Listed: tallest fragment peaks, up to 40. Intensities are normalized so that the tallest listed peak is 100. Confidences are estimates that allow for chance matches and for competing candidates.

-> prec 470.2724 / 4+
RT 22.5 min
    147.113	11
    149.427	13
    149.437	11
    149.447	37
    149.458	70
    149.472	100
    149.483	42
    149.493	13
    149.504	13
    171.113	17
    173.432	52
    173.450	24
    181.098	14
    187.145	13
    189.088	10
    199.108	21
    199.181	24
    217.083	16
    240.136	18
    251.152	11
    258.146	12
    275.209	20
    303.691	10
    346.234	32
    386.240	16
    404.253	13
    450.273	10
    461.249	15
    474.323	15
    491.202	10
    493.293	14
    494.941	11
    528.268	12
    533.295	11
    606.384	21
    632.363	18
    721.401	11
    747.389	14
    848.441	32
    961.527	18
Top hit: LIKHNIPTITDVEEKK [high]
Formula: C84H144N22O26
Precursor mass error: -0.9 ppm
Bonds covered: 9 of 15
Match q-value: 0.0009
Organism: Clostridioides difficile
Observed mass: 1877.060 Da
Stretches of unproven order: L1-N5, I6-T8
Matched peaks:
- 147.113: y1
- 275.209: y2
- 404.253: y3
- 533.295: y4
- 632.363: y5
- 747.389: y6
- 848.441: y7
- 961.527: y8
- 303.691: b5++
- 386.240: y3-H2O
- 258.146: y4-H2O++
- 474.323: b4-H2O
- 450.273: b8-H2O++
- 199.181: a2
- 493.293: internal IKHN
- 528.268: internal PTITD

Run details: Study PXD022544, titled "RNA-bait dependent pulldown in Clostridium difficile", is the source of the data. Taxon: Clostridioides difficile 630. The sample: strain: 630; material: cell lysate; extract: RNA-bait pull-down eluate (streptavidin beads). The proteins underwent trypsin digestion. Instrument and fragmentation method: Orbitrap Fusion, HCD.